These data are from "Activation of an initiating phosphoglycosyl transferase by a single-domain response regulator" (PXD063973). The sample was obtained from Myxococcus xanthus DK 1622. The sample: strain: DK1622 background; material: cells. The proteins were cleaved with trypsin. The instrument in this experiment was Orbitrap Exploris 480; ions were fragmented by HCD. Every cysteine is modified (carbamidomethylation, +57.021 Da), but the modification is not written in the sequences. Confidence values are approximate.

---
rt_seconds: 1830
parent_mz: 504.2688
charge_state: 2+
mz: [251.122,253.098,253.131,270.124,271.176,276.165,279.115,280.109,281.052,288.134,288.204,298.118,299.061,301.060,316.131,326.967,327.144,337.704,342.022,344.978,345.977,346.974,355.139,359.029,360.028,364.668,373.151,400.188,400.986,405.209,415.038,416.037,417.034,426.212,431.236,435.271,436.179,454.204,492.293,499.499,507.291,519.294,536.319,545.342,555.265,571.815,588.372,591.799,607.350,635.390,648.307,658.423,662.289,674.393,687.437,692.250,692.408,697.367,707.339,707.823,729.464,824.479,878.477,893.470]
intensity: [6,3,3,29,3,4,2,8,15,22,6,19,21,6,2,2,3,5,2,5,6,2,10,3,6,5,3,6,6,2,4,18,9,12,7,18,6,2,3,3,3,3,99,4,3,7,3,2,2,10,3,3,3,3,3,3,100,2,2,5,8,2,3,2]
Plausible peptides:
* EWGVTFLR (99%)
Mods: none | Calculated mass: 1006.5236 Da | Mass error: -0.6 ppm | Intensity explained: 56% | Bonds covered: 6 of 7 | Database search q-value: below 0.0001 | Taxon: Myxococcus xanthus | Order not fixed by the main ion series: L7-R8
Peak assignments: 692.41 -> y6+ | 536.32 -> y4+ | 288.13 -> a2+ | 298.12 -> b2-H2O+ | 435.27 -> y3+ | 355.14 -> b3-H2O+ | 635.39 -> y5+ | 431.24 -> y7-NH3++ | 288.20 -> y2+ | 337.70 -> y6-H2O++ | 555.27 -> b5-H2O+ | 519.29 -> y4-NH3+ | 878.48 -> y7+ | 271.18 -> y2-NH3+ | 674.39 -> y6-H2O+ | 373.15 -> b3+ | 454.20 -> b4-H2O+ | 316.13 -> b2+